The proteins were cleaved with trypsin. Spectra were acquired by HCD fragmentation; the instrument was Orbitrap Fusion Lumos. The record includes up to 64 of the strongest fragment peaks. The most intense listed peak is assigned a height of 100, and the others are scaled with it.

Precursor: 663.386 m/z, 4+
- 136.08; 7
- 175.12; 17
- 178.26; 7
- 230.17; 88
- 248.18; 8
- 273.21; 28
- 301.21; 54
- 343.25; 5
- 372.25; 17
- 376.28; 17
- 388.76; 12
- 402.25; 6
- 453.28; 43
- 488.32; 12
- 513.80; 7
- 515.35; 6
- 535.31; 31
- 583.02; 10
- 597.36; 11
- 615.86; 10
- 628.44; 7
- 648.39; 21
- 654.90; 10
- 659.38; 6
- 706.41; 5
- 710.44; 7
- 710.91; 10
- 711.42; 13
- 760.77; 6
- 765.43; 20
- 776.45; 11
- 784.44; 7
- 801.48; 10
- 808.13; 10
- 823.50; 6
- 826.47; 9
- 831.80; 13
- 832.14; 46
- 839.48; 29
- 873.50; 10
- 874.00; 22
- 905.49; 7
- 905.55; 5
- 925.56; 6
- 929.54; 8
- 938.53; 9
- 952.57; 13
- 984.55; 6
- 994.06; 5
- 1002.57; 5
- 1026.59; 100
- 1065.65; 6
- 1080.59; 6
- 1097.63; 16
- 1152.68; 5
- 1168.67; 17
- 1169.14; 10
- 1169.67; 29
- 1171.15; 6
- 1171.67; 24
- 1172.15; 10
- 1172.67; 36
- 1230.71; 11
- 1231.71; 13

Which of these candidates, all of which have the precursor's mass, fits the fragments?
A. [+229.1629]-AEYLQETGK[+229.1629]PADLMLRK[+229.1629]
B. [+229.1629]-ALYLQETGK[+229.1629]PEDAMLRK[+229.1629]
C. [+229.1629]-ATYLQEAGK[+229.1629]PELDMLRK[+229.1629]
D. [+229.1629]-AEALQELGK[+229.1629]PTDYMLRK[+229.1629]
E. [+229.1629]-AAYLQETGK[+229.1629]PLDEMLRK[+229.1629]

Chosen: E ([+229.1629]-AAYLQETGK[+229.1629]PLDEMLRK[+229.1629]).

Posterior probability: 0.99
Annotated peaks:
- 376.28: y1
- 388.76: y4 2+
- 905.55: y5
- 453.28: y5 2+
- 1230.71: y8
- 615.86: y8 2+
- 301.21: b1
- 372.25: b2
- 535.31: b3
- 648.39: b4
- 776.45: b5
- 905.49: b6
- 710.91: b9 2+
- 873.50: b12 2+
- 515.35: y2-NH3
- 628.44: y3-NH3
- 273.21: a1
- 136.08: immonium Y
- 230.17: intact tag
- 711.42: b9 2+ isotope
- 1231.71: y8 isotope